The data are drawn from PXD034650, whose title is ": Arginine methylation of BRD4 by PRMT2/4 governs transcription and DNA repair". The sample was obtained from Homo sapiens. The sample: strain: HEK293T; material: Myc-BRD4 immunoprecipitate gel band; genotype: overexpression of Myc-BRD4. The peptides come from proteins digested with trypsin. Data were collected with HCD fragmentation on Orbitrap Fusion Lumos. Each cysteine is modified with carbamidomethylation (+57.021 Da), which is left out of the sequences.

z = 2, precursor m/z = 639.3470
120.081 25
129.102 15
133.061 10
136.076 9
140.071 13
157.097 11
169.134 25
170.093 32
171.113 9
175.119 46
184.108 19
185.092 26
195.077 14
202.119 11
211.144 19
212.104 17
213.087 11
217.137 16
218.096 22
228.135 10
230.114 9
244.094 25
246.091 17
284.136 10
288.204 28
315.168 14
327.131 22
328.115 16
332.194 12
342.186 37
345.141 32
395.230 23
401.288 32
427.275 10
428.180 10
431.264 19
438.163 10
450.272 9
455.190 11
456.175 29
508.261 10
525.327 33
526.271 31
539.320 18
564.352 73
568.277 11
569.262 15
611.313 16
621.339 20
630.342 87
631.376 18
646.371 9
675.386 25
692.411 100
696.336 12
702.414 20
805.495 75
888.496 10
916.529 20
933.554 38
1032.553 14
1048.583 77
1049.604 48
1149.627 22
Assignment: QTN(+0.98)QLQYLLR
Estimated confidence: firm
Close rivals: n/a
Calculated monoisotopic mass: 1276.6776 Da | Precursor error: +1.5 ppm | Matched intensity: 55% | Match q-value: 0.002 | Protein match: Bromodomain-containing protein 4 (BRD4, O60885) | Residues: 59-68 | Observed mass: 1276.679 Da | Order not shown by the fragments: none
Annotation:
- y1, 175.119
- y2, 288.204
- y3, 401.288
- y4, 564.352
- y5, 692.411
- y6, 805.495
- y7, 933.554
- y8, 1048.583
- y9, 1149.627
- b2, 230.114
- b3, 345.141
- y5-NH3, 675.386
- y7-NH3, 916.529
- b2-H2O, 212.104
- b2-NH3, 213.087
- b3-H2O, 327.131
- b3-NH3, 328.115
- b4-H2O, 455.190
- b4-NH3, 456.175
- b5-H2O, 568.277
- b5-NH3, 569.262
- b6-H2O, 696.336
- a2, 202.119
- parent-H2O^2+, 630.342
- int. N(+0.98)Q, 244.094
- imm Y, 136.076